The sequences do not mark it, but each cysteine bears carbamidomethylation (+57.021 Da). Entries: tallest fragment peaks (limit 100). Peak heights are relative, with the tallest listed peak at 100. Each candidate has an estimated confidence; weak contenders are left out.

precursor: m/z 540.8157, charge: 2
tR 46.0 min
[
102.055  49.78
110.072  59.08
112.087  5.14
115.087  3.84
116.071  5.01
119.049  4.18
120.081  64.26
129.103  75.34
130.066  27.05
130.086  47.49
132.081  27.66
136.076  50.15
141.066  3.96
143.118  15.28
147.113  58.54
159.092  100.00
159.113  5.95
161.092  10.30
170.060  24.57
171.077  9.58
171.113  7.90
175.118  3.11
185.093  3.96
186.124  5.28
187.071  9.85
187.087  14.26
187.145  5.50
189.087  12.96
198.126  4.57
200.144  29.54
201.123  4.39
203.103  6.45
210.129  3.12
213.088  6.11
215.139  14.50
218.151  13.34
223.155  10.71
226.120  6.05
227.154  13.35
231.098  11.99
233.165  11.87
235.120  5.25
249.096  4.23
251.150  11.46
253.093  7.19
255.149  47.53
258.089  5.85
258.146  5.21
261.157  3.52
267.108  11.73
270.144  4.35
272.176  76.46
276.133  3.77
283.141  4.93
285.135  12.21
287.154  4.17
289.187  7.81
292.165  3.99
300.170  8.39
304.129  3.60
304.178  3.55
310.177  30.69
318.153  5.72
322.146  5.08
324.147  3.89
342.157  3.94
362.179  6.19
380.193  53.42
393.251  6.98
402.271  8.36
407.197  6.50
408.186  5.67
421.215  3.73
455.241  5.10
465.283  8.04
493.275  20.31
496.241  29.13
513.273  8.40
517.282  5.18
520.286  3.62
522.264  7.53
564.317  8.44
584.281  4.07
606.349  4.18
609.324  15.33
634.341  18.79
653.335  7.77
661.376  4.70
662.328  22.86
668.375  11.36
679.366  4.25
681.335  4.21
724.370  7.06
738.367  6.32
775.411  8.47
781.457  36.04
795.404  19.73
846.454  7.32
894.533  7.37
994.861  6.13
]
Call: WLLEHIAAK [0.99]
Mods: none
Calculated mass: 1079.6128 Da
Error: +3.8 ppm
Backbone bonds with an ion: 7 of 8
Residues the ladder does not order: E4-H5
Matched peaks:
m/z 102.06: immonium E
m/z 110.07: immonium H
m/z 129.10: y1-H2O
m/z 130.09: y1-NH3
m/z 147.11: y1
m/z 159.09: immonium W
m/z 201.12: y2-NH3
m/z 218.15: y2
m/z 272.18: a2
m/z 289.19: y3
m/z 300.17: b2
m/z 380.19: LEH internal
m/z 402.27: y4
m/z 493.28: LLEH internal
m/z 668.38: y6
m/z 679.37: b5
m/z 781.46: y7
m/z 894.53: y8

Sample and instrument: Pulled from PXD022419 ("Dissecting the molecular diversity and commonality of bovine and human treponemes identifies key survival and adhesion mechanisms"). Sample conditions: organism: Treponema pedis; material: cell pellet. Proteins were cut into peptides with trypsin. The measurements were made on Q Exactive.